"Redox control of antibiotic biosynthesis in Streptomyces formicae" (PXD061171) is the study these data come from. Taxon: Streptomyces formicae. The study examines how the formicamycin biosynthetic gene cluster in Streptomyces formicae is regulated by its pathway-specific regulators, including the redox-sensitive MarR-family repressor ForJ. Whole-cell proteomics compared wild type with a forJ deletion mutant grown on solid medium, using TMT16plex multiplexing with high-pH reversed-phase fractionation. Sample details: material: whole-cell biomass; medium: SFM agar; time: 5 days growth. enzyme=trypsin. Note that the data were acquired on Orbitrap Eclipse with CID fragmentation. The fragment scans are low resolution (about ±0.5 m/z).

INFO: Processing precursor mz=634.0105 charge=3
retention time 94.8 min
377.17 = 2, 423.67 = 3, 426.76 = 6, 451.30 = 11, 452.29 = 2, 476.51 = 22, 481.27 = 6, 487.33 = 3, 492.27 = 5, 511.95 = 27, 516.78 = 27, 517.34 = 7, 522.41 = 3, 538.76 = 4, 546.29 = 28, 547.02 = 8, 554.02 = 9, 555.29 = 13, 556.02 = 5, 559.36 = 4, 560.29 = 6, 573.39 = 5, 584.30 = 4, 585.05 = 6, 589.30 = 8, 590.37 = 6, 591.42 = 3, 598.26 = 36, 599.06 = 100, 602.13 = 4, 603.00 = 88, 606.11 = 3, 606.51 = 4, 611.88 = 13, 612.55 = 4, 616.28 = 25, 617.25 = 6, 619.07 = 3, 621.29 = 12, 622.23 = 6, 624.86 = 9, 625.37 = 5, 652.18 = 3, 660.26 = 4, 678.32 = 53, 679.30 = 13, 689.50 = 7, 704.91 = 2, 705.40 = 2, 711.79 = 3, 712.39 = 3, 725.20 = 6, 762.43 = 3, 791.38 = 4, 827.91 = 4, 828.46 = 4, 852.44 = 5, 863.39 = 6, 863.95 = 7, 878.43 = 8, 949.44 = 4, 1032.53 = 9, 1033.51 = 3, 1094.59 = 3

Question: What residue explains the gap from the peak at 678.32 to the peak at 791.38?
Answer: Observed difference: 113.06. Matching residue: leucine or isoleucine (L/I). Residue mass: 113.08.

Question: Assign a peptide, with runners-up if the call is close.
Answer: [TMTpro]-ATLVYVASLGEDMAR
Certainty: secure, 99%

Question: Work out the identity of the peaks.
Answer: 377.17 [y3+], 476.51 [b6++], 492.27 [y4+], 511.95 [b7++], 546.29 [b8-H2O++], 555.29 [b8++], 603.00 [b9-H2O++], 606.51 [y11++], 611.88 [b9++], 621.29 [y5+], 622.23 [y5+ iso1], 660.26 [y6-H2O+], 678.32 [y6+], 679.30 [y6+ iso1], 689.50 [b4+], 704.91 [b11++], 712.39 [y13++], 791.38 [y7+], 827.91 [b13++], 852.44 [b5+], 878.43 [y8+], 949.44 [y9+]

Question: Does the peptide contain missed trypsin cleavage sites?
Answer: No site was missed.

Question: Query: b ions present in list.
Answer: b4, b5, b6, b7, b8, b9, b11 and b13.

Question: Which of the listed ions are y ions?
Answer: y3, y4, y5, y6, y7, y8, y9, y11 and y13.